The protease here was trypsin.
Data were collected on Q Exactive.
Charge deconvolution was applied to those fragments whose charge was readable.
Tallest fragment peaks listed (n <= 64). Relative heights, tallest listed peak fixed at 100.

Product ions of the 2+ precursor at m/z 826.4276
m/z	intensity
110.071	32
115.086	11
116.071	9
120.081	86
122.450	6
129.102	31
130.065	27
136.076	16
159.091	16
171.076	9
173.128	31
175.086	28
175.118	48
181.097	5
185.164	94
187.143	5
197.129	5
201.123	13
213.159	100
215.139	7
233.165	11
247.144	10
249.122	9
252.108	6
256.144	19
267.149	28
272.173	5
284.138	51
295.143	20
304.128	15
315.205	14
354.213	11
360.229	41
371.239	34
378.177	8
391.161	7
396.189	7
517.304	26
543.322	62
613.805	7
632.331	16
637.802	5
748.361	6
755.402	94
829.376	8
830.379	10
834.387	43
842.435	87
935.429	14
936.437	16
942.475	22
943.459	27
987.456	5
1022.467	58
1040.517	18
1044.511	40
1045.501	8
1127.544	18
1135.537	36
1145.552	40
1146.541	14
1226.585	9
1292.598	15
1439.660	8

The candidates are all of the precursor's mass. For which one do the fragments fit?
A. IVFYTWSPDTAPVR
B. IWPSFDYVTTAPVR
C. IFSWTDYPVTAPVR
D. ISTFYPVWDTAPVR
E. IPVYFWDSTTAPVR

A; IVFYTWSPDTAPVR. Count of matched b and y ions: 7 for A, 3 for B, 3 for C, 4 for D and 3 for E.

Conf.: 0.99
Marked peaks: imm. F 120.081; imm. Y 136.076; imm. W 159.091; y1 175.118; a2 185.164; internal PV 197.129; b2 213.159; internal VF 247.144; y3-NH3 354.213; b3 360.229; y3 371.239; y5 543.322; y7 755.402; y8 842.435